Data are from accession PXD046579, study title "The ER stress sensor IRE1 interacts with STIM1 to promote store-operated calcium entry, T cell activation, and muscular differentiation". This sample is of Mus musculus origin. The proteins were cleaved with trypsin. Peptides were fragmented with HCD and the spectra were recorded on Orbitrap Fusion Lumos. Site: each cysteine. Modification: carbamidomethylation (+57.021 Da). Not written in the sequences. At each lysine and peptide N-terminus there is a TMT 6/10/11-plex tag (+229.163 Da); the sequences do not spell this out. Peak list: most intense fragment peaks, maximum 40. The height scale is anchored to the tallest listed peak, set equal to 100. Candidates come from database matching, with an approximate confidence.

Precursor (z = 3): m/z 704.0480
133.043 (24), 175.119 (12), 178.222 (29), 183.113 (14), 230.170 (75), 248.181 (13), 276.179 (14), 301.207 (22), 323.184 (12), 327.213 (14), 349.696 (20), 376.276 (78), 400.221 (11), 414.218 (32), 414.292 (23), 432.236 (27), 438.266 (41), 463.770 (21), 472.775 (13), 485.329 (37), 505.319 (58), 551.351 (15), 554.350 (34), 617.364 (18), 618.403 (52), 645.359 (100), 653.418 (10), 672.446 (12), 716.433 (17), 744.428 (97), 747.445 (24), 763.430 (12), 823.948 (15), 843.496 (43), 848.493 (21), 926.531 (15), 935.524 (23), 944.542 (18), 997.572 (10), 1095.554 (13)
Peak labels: 133.043 [imm(C(cam))]; 230.170 [cleaved tag]; 301.207 [b_1]; 376.276 [y_1]; 414.292 [b_2]; 485.329 [b_3]; 505.319 [y_2]; 617.364 [a_4]; 618.403 [y_3]; 645.359 [b_4]; 716.433 [a_5]; 744.428 [b_5]; 747.445 [y_4]; 843.496 [b_6]; 848.493 [y_5]; 926.531 [b_7-H2O]; 935.524 [y_6]; 944.542 [b_7]; 997.572 [b_8-H2O]; 1095.554 [y_7]
Plausible peptides: {"AIACVVTACSTELEK": "99%"}
PTMs: only the fixed ones
Monoisotopic mass: 2109.1216 Da
Precursor mass error: +0.3 ppm
Explained intensity: 67%
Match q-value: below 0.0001
From protein: Proteasome adapter and scaffold protein ECM29 (Ecpas, Q6PDI5)
Residues: 1586-1600
Species: Mus musculus
Precursor neutral mass: 2109.122 Da